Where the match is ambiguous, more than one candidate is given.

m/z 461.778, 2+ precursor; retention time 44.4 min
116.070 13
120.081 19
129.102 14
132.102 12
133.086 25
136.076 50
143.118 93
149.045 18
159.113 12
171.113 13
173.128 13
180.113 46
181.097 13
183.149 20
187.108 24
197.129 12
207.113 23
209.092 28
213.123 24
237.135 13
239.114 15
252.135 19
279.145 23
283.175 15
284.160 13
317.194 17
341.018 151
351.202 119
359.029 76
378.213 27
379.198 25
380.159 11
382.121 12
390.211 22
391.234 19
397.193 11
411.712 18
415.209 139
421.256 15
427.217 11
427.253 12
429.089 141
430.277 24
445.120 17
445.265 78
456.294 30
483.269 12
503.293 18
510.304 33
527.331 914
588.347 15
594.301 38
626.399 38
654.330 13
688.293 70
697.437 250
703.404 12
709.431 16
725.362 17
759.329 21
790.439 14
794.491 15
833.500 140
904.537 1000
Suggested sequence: QPAVPLARA
Certainty: 99%
Next best: nothing close
Explained intensity: 37%
Protein: DNA-3-methyladenine glycosylase (MPG, P29372)
Position in protein: 93-101
Organism: Homo sapiens
Residues whose order the peaks leave open: A7-R8
Matched peaks: 317.194 -> y(3) | 430.277 -> y(4) | 527.331 -> y(5) | 626.399 -> y(6) | 697.437 -> y(7) | 794.491 -> y(8) | 833.500 -> b(8) | 510.304 -> y(5)-17 | 209.092 -> b(2)-17 | 279.145 -> b(3)-18 | 378.213 -> b(4)-18 | 379.198 -> b(4)-17 | 588.347 -> b(6)-18

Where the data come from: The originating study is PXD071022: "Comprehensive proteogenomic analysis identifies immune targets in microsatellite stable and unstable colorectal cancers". The sample material stems from Homo sapiens. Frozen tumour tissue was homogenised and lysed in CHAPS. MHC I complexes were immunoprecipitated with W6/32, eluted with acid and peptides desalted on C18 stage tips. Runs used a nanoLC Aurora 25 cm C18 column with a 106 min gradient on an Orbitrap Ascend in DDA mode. Prep note: protease digestion skipped. The instrument in this experiment was Orbitrap Ascend.